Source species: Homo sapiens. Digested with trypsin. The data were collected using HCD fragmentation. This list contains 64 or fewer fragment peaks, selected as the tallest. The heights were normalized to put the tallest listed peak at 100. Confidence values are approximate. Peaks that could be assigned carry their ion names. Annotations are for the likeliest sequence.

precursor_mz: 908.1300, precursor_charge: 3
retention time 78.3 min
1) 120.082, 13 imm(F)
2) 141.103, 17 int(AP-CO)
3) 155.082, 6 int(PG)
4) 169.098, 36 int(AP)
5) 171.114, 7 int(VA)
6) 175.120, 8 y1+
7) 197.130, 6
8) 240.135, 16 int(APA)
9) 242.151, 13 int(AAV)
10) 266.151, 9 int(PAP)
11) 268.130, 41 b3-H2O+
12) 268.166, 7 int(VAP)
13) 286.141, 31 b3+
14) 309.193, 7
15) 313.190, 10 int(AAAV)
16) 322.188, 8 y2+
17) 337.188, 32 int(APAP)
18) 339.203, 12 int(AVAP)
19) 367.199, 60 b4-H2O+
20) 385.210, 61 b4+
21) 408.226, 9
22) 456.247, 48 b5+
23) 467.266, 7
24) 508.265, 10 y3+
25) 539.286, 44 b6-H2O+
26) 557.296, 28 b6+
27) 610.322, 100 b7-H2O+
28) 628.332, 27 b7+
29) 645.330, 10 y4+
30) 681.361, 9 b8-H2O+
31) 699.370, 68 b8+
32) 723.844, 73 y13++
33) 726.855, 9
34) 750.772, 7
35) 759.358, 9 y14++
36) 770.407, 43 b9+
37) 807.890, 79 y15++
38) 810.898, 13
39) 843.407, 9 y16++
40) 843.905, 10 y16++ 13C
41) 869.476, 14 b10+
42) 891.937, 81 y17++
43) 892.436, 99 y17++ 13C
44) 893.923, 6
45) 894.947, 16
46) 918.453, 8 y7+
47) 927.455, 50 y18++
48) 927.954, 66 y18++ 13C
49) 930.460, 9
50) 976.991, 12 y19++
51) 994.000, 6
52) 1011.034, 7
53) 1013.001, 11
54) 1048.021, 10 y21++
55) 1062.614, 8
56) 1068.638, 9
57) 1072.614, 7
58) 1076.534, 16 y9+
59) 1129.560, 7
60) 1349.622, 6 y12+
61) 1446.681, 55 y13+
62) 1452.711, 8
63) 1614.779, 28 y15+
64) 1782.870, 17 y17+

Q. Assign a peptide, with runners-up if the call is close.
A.
1) (ac)-AATVATAAAVAPAPAPGTDSASSVHWFR 99%

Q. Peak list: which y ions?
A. y1, y2, y3, y4, y7, y9, y12, y13, y14, y15, y16, y17, y18, y19 and y21.

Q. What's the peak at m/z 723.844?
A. That's y13++ at m/z 723.844, in other words the last 13 residues (PGTDSASSVHWFR), charge 2+.

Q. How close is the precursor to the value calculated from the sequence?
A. With a calculated m/z of 908.1243, the error comes to +6.3 ppm.

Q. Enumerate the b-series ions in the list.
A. b3, b4, b5, b6, b7, b8, b9 and b10.